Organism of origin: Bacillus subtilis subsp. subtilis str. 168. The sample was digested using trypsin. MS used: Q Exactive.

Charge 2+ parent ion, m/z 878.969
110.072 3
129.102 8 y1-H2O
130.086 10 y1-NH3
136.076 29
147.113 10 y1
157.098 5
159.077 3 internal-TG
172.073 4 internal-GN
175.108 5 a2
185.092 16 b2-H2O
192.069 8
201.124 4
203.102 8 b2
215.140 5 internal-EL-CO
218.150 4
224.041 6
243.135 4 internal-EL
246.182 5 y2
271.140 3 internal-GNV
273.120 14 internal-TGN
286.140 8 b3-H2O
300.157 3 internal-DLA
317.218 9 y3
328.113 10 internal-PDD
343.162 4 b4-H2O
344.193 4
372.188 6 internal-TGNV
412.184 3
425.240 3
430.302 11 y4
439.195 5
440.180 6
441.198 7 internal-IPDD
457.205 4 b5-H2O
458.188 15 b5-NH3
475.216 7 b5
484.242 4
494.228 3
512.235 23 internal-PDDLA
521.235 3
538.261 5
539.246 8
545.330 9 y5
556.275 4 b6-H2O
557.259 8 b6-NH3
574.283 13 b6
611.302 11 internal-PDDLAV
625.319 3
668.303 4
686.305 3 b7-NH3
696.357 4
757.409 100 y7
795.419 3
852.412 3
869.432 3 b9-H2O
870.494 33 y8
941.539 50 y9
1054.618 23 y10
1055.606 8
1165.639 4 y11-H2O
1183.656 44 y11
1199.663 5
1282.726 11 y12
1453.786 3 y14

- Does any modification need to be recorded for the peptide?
  No, there is none to report.

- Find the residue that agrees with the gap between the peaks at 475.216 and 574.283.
  Subtraction gives 99.067, which matches the residue mass of valine (V) (99.068).

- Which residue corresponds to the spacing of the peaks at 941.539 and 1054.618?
  gap=113.079; residue=leucine or isoleucine (L/I); residue mass=113.084

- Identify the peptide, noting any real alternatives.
  1. TTTGNVELAIPDDLAVK [99%]

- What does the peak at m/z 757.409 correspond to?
  m/z 757.409 is labelled y7, which refers to the last 7 residues (PDDLAVK), charge 1+.

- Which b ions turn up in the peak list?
  b2, b5 and b6.

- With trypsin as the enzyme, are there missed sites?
  No site was missed.